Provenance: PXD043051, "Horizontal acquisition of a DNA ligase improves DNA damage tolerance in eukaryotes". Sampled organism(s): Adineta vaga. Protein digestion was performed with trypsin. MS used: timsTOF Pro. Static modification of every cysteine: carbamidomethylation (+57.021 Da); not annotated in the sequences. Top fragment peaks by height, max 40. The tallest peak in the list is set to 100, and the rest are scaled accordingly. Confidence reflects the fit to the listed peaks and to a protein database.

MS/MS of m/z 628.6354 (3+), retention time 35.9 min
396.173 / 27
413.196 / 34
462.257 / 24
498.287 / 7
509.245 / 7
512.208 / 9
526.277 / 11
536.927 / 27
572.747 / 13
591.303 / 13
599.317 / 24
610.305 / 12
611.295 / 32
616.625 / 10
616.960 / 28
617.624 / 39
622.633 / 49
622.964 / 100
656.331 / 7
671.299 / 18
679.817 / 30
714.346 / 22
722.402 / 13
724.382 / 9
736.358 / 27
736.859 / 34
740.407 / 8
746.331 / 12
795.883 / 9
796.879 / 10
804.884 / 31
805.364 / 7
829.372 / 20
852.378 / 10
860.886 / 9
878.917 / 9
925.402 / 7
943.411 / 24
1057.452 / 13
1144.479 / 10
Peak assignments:
* 462.26 = y4
* 599.32 = y5
* 714.35 = y6
* 829.37 = y7
* 943.41 = y8
* 1057.45 = y9
* 1144.48 = y10
* 572.75 = y10++
* 679.82 = y12++
* 736.36 = y13++
* 804.88 = y14++
* 536.93 = y14+++
* 413.20 = b3
* 526.28 = b4
* 740.41 = b6
* 925.40 = y8-H2O
* 671.30 = y12-NH3++
* 795.88 = y14-H2O++
* 396.17 = b3-NH3
* 509.25 = b4-NH3
* 610.31 = b5-NH3
* 722.40 = b6-H2O
* 746.33 = b13-H2O++
* 860.89 = b15-NH3++
* 498.29 = a4
* 622.63 = prec-H2O+++
* 622.96 = prec-NH3+++
* 736.86 = y13++ M+1
Matches:
1. QFHITLSNNDDHSLDK (0.99)
Mods: none
Share of listed intensity explained: 77%
Cleavages seen: 10 of 15
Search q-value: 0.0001
Observed mass: 1882.884 Da
Stretches of unproven order: Q1-F2, T5-L6, S13-K16